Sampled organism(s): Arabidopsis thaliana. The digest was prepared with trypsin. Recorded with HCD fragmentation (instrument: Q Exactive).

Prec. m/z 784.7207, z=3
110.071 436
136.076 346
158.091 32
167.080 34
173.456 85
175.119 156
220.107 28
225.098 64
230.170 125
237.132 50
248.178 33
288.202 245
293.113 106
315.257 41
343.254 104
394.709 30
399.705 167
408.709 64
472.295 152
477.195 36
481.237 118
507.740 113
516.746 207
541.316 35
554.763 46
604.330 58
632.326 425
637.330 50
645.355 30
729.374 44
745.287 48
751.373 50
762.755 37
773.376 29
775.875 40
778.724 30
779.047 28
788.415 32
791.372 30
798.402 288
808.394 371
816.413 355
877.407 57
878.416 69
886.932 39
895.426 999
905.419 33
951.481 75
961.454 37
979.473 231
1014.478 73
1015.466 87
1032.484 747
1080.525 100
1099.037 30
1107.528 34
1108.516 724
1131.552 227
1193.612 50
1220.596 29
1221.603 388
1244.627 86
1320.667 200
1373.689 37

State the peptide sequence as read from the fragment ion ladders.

The precursor at m/z 784.7207 with charge 3+ has a neutral mass of 2351.140 Da.

y-ion ladder, read starting at the C-terminus, from H2O plus a proton (19.018):
y1 175.119: +156.101 = R
y2 288.202: +113.083 = L/I
y 637.330: +349.128 = a gap that could be W + Y
y 751.373: +114.043 = N
y 808.394: +57.021 = G
y 895.426: +87.032 = S
y 1032.484: +137.058 = H
y 1131.552: +99.068 = V
y 1244.627: +113.075 = L/I
y 1373.689: +129.062 = E
Subtracting the last y ion from MH+: 978.46 = an unassigned stretch

The b-ion series, read from the N-terminus, with a start of 1.007 (one proton):
b1 343.254: +342.247 = L/I with the terminal +229.16
b2 472.295: +129.041 = E
b3 632.326: +160.031 = C(+57.02)
b4 729.374: +97.048 = P
b5 816.413: +87.039 = S
b6 979.473: +163.060 = Y
b7 1108.516: +129.043 = E
b8 1221.603: +113.087 = L/I
b9 1320.667: +99.064 = V

Together the steps give [TMT6plex]-LEC[Carbamidomethyl]PSYELVHSGN[gap 349.128]LR, with each open stretch written as its mass. I and L are not distinguished.

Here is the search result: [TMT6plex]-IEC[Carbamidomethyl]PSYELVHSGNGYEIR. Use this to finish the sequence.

Gap 349.128 -> GYE (349.127)
Peptide mass: 2351.142 Da (calculated).

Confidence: 0.99
Marked peaks: 110.07 imm H; 136.08 imm Y; 158.09 y1-NH3+; 175.12 y1+; 225.10 int(HS); 230.17 whole tag; 237.13 int(VH); 288.20 y2+; 293.11 int(YE); 315.26 a1+; 343.25 b1+; 472.30 b2+; 477.20 int(PSYE); 507.74 y9-H2O++; 516.75 y9++; 604.33 a3+; 632.33 b3+; 637.33 y5+; 729.37 b4+; 751.37 y6+; 778.72 precursor-H2O+++; 779.05 precursor-NH3+++; 788.42 a5+; 791.37 y7-NH3+; 798.40 b5-H2O+; 808.39 y7+; 816.41 b5+; 877.41 y8-H2O+; 886.93 b14++; 895.43 y8+; 951.48 a6+; 979.47 b6+; 1014.48 y9-H2O+; 1015.47 y9-NH3+; 1032.48 y9+; 1080.53 b17-H2O++; 1108.52 b7+; 1131.55 y10+; 1193.61 a8+; 1221.60 b8+; 1244.63 y11+; 1320.67 b9+; 1373.69 y12+